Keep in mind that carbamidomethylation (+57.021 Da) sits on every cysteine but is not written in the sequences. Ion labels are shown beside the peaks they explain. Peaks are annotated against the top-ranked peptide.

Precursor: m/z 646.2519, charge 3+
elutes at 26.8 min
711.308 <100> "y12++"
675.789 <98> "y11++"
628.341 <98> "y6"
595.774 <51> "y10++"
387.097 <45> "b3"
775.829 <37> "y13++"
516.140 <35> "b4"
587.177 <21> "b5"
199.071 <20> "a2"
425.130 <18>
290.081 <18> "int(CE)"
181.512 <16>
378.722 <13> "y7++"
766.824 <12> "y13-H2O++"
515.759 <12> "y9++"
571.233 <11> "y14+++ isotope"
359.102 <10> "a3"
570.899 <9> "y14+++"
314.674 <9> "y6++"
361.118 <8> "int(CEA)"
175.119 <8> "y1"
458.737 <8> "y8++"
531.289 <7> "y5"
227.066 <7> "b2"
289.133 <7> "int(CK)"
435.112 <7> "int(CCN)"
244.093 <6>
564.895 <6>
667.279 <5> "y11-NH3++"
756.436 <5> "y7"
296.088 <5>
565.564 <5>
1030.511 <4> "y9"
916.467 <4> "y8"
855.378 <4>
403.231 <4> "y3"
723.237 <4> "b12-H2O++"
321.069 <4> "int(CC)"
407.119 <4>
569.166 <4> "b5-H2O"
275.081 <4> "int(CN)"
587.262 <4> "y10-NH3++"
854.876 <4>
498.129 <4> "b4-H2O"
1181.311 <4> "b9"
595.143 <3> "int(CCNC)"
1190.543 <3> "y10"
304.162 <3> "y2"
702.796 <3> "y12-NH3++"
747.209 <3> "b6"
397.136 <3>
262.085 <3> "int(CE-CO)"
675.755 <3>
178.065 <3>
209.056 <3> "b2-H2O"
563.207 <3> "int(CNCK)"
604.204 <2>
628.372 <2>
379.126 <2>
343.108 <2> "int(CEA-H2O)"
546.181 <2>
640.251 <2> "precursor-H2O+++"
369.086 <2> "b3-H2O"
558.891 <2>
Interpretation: [-17.0265]-QDCEACCNCKPGAVER, 0.99
Modifications: cyclisation to pyroglutamate on the N-terminus | Formula: C73H117N25O29S4 | Theoretical neutral mass: 1935.7332 Da | Error: +0.4 ppm | Explained intensity: 89% | Bond coverage: 13 of 15 | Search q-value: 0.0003 | Order taken from the database: Q1-D2, G12-A13

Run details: Species: Chlamydomonas reinhardtii. Sample details: strain: CC-4422 (dhc1b-3, mt+); genotype: dhc1b-3 temperature-sensitive dynein-2 heavy chain mutant; material: cilia; treatment: 34 °C for 10 hours, in situ DSSO cross-linking; medium: Tris-acetate-phosphate (TAP); extract: DSSO cross-linked peptides, size exclusion chromatography fraction; fraction: SEC B12. The digestion used trypsin. The data come from Orbitrap Eclipse.